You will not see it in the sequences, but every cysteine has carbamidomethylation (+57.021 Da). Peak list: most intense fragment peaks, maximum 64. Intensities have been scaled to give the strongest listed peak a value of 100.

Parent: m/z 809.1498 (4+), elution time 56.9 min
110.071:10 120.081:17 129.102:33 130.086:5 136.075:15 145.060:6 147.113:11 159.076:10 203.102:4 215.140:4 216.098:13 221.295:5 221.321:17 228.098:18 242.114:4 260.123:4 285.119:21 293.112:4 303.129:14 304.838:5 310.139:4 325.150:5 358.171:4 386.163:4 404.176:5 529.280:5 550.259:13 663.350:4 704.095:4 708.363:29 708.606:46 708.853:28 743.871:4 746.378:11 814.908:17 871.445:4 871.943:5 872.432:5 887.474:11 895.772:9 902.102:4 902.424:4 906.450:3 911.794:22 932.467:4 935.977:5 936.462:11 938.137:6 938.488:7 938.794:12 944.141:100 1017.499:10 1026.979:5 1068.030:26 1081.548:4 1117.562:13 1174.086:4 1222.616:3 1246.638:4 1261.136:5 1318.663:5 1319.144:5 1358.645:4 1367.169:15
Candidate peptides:
  [Carbamyl]-TTGTPPDSSLVTYELHSRPEQDKFSQAAK (secure)
Mods: carbamylation on the N-terminus
Molecular formula: C139H217N39O50
Calculated mass: 3232.5636 Da
Precursor mass error: +2.0 ppm
Source protein: Dynactin subunit 2 (DCTN2, Q13561)
Location: 195-223
Species: Homo sapiens
Assigned peaks: y25³⁺ = 944.141; y1-H2O = 129.102; y18²⁺ = 1068.030; y24³⁺ = 911.794; b3-H2O = 285.119; b2-H2O = 228.098; immonium F = 120.081; y14²⁺ = 814.908; immonium Y = 136.075; y24²⁺ = 1367.169; b3 = 303.129; y19²⁺ = 1117.562; int(SQ) = 216.098; y1 = 147.113; y13²⁺ = 746.378; int(TG) = 159.076; immonium H = 110.071; y17²⁺ = 1017.499; b1 = 145.060; b4 = 404.176; y16²⁺ = 935.977; y15²⁺+i = 871.943; y22²⁺ = 1261.136; y1-NH3 = 130.086; y23²⁺ = 1318.663; y15²⁺ = 871.445; int(SQAA) = 358.171; int(PPD) = 310.139; int(TGT) = 260.123; int(YE) = 293.112; int(TGT-H2O) = 242.114; b4-H2O = 386.163; y24-NH3²⁺ = 1358.645; y20²⁺ = 1174.086

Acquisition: In terms of species, the sample is from Homo sapiens. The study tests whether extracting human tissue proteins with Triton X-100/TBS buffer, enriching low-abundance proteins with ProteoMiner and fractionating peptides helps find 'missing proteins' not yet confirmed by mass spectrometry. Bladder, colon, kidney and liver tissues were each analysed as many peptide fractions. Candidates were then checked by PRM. The sample: material: liver tissue; method: LC-MS/MS, Q Exactive HF. The proteins underwent trypsin digestion. MS/MS fragmentation: HCD.